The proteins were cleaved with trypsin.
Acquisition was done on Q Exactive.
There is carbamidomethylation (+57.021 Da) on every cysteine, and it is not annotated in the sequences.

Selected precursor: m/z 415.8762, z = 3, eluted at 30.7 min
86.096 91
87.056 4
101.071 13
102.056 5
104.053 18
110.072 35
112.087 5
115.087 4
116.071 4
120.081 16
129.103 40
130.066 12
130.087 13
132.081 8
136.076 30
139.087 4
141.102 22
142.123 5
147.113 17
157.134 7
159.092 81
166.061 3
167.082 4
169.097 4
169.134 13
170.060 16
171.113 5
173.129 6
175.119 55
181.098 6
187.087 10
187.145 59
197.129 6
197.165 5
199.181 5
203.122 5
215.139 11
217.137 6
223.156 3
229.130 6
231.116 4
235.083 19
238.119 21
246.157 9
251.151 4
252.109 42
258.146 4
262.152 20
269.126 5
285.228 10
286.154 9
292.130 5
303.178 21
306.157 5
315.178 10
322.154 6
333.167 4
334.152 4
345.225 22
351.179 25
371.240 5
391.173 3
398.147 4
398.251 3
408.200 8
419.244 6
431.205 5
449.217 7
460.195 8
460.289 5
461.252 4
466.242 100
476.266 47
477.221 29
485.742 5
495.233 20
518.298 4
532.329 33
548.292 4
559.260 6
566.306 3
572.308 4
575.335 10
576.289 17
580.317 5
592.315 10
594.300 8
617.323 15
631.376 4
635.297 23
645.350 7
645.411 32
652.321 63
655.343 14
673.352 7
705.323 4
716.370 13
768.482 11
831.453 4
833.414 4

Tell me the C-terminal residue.
Arginine, i.e. R.

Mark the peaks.
175.119 y1+, 303.178 y2+, 466.242 y3+, 652.321 y4+, 252.109 b2+, 351.179 b3+, 408.200 b4+, 495.233 b5+, 594.300 b6+, 286.154 y2-NH3+, 449.217 y3-NH3+, 635.297 y4-NH3+, 235.083 b2-NH3+, 333.167 b3-H2O+, 334.152 b3-NH3+, 391.173 b4-NH3+, 477.221 b5-H2O+, 576.289 b6-H2O+, 87.056 a1+, 566.306 a6+, 292.130 internal YQ, 101.071 imm(Q), 110.072 imm(H), 112.087 imm(R-NH3), 136.076 imm(Y), 159.092 imm(W)

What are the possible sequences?
1. NHVGSVWYQR (0.99)

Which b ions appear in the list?
b2, b3, b4, b5 and b6.